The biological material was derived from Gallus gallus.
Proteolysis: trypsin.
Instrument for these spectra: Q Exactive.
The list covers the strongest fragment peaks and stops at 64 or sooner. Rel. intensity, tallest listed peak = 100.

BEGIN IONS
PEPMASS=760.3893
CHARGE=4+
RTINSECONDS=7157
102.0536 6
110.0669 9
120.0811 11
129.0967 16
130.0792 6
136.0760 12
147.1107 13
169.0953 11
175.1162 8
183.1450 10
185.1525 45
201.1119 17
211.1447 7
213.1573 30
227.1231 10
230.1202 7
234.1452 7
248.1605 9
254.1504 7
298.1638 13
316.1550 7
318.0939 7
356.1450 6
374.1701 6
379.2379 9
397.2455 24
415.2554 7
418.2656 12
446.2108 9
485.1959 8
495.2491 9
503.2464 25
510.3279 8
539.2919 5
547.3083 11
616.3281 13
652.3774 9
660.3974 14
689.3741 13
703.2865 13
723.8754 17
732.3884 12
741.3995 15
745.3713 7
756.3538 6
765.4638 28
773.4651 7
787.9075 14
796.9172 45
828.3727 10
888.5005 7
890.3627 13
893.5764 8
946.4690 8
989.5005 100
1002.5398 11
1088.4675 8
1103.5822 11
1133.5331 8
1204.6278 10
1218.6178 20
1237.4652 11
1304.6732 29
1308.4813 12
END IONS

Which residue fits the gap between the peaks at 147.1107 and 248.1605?
A residue mass of 101.0477, that of threonine (T), matches the observed gap of 101.0498.

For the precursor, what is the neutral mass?
It is 3037.528 Da, since (m/z − 1.00728) × 4 gives that value.

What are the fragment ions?
E immonium 102.0536
y1+ 147.1107
y2+ 248.1605
internal PEE 356.1450
y4+ 418.2656
b5+ 539.2919
y5+ 547.3083
b11-NH3++ 616.3281
b6+ 652.3774
y6+ 660.3974
b12++ 689.3741
b13-H2O++ 723.8754
b7+ 765.4638
y7+ 773.4651
b14-H2O++ 787.9075
b14++ 796.9172
y8+ 888.5005
y9+ 1002.5398
b20++ 1133.5331
y11+ 1218.6178

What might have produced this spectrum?
DGRPLLIKPEEESQPMSENDLLEGLTK (almost certain, 99%)
Looks chimeric with: IVTTLPFEIGPDSK, charge 2, m/z 758.91; its peaks: b2+ 213.1573, y2+ 234.1452, b4+ 415.2554, y5+ 503.2464, y7+ 745.3713, y12+ 1304.6732